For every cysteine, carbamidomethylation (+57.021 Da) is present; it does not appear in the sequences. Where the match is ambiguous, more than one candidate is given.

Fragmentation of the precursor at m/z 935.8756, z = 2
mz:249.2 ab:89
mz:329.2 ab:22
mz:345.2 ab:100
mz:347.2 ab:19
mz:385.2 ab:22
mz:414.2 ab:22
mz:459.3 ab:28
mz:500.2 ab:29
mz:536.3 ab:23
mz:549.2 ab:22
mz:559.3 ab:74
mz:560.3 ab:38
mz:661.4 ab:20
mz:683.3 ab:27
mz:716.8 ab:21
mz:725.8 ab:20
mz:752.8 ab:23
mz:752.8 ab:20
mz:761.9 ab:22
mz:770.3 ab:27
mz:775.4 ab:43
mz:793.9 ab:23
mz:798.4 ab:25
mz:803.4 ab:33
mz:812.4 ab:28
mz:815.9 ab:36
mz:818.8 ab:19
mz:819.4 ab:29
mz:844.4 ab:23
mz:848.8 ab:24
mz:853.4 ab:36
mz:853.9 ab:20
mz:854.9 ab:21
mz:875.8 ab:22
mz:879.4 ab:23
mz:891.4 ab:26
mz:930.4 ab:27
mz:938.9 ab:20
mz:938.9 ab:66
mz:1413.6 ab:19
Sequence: NVMITTDDDSDQDATTE
Estimated probability: 0.90
Modifications: none
Molecular formula: C72H115N19O37S
Theoretical neutral mass: 1869.7422 Da
Backbone bonds with an ion: 6 of 16
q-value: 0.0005
Organism: Saccharomyces cerevisiae
Observed mass: 1869.737 Da
Peptide ends: one end was not made by the enzyme
Order taken from the database: N1-M3, T6-D7, D8-Q12, D13-T15, T16-E17
Interpreted peaks: 249.2 is y2 +TE | 536.3 is y5 +DAT | 1413.6 is y13 | 345.2 is b3 +NVM | 559.3 is b5 +IT | 775.4 is b7 +TD

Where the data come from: Sample organism: Saccharomyces cerevisiae. Proteolysis was carried out with trypsin. The fragment scans are low resolution (about ±0.5 m/z).